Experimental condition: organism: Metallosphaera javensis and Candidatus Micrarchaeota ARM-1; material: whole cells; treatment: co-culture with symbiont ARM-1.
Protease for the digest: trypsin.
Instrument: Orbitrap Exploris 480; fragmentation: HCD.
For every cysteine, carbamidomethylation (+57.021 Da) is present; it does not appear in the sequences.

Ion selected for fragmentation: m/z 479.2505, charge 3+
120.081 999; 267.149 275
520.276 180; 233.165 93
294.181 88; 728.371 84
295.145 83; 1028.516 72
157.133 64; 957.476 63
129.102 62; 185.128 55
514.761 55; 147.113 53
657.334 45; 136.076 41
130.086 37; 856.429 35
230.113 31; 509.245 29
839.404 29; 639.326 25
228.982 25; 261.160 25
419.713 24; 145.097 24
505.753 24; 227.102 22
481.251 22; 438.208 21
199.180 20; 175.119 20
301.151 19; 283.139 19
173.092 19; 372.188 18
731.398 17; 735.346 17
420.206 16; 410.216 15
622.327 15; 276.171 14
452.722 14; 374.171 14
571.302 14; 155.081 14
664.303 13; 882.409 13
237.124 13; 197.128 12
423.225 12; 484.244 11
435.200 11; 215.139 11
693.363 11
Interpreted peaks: 147.113 [y1 +K], 294.181 [y2 +F], 423.225 [y3 +E], 520.276 [y4 +P], 657.334 [y5 +H], 728.371 [y6 +A], 856.429 [y7 +Q], 957.476 [y8 +T], 1028.516 [y9 +A], 514.761 [y9 2+], 571.302 [y10 2+ +I], 295.145 [b2 +FF], 129.102 [y1-H2O], 130.086 [y1-NH3], 276.171 [y2-H2O], 639.326 [y5-H2O], 839.404 [y7-NH3], 419.713 [y7-H2O 2+], 420.206 [y7-NH3 2+], 505.753 [y9-H2O 2+], 267.149 [a2], 145.097 [int. AT-CO], 155.081 [int. AT-H2O], 157.133 [int. IA-CO], 173.092 [int. AT], 185.128 [int. IA], 227.102 [int. PE], 230.113 [int. TQ], 233.165 [int. FI-CO], 261.160 [int. FI], 283.139 [int. ATQ-H2O], 301.151 [int. ATQ], 372.188 [int. ATQA], 374.171 [int. PEF], 435.200 [int. AHPE], 438.208 [int. TQAH], 120.081 [Imm-F]
Proposed peptides:
1) FFIATQAHPEFK	99%
Chemical formula: C70H98N16O17
Precursor error: +0.1 ppm
Backbone bonds with an ion: 10 of 11
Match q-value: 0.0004
Observed mass: 1434.730 Da